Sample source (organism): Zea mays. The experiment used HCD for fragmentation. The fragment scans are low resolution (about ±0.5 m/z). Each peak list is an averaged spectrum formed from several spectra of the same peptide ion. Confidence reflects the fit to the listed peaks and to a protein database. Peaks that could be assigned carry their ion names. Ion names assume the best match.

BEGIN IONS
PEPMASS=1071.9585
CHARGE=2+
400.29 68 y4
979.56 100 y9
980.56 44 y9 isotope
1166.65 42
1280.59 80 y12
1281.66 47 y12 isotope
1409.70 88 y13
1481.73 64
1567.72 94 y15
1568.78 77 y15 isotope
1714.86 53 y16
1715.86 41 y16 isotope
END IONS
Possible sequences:
1. EGEIFSAEDADSAEYEGAPR, probability 0.90
Mods: none
Theoretical neutral mass: 2141.9025 Da
Stretches of unproven order: E1-I4, S6-A7, D9-D11, S12-E16, G17-R20